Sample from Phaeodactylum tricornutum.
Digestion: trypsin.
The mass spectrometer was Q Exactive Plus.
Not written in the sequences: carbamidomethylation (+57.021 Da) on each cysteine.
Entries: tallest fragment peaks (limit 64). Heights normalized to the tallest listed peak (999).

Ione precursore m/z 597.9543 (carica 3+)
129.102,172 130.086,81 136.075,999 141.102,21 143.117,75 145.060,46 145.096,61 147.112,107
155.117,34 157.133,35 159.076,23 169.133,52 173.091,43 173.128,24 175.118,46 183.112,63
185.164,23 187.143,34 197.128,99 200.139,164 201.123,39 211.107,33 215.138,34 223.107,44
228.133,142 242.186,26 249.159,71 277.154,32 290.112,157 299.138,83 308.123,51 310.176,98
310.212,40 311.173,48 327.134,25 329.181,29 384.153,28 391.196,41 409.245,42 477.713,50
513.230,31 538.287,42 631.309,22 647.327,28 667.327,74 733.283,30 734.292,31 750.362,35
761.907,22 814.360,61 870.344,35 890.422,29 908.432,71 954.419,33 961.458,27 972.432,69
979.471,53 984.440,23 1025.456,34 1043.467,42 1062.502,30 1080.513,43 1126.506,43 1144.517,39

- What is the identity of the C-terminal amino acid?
  K (lysine).

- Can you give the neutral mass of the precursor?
  It is 1790.841 Da, since (m/z − 1.00728) × 3 gives that value.

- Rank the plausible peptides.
  GSYLNITAGTM(ox)EEVYK
P(correct): 99%

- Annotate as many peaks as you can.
  147.11: y1; 310.18: y2; 409.25: y3; 538.29: y4; 667.33: y5; 814.36: y6; 972.43: y8; 1043.47: y9; 1144.52: y10; 145.06: b2; 308.12: b3; 129.10: y1-H2O; 130.09: y1-NH3; 750.36: y6-CH4SO; 908.43: y8-CH4SO; 954.42: y8-H2O; 477.71: y8-H2O^2+; 979.47: y9-CH4SO; 1025.46: y9-H2O; 513.23: y9-H2O^2+; 1080.51: y10-CH4SO; 1126.51: y10-H2O; 290.11: b3-H2O; 631.31: b6-NH3; 961.46: b10-NH3; 145.10: int(TA-CO); 159.08: int(GT); 173.09: int(TA); 187.14: int(IT-CO); 197.13: int(IT-H2O); 200.14: int(LN-CO); 215.14: int(IT); 228.13: int(LN); 249.16: int(YL-CO); 277.15: int(YL); 329.18: int(NIT); 391.20: int(YLN); 136.08: immonium Y

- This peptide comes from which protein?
  Ribulose bisphosphate carboxylase large chain (rbcL, Q9TK52), residues 241 to 256.

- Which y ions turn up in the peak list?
  y1, y2, y3, y4, y5, y6, y8, y9 and y10.